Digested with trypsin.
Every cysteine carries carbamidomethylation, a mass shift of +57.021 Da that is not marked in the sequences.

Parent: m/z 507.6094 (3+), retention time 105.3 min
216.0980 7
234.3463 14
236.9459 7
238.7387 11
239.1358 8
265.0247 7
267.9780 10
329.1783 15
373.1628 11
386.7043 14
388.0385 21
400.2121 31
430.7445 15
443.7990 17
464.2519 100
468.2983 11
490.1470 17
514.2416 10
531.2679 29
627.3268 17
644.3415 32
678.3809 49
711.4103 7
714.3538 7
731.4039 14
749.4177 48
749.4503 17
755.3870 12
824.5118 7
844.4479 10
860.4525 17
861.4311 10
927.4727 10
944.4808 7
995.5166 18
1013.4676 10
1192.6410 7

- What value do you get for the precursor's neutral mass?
  1519.806 Da. Working: subtract the proton mass 1.00728 from the m/z, then multiply by 3.

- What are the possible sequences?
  {"TNLAMLQATLPGYK": "99%"}

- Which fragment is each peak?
  b2+ 216.0980, b3+ 329.1783, b4+ 400.2121, y4+ 464.2519, b5-NH3+ 514.2416, b5+ 531.2679, b6-NH3+ 627.3268, b6+ 644.3415, y6+ 678.3809, y7-H2O+ 731.4039, y7+ 749.4177, b7-NH3+ 755.3870, y8-NH3+ 860.4525, b9-NH3+ 927.4727, b9+ 944.4808, y11+ 1192.6410

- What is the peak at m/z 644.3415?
  m/z 644.3415 is b6+: the first 6 residues (TNLAML), charge 1+.

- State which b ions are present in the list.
  b2, b3, b4, b5, b6 and b9.

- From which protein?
  phosphoenolpyruvate carboxykinase (GTP) (D915_000563, A0A4E0RNQ1), residues 324 to 337.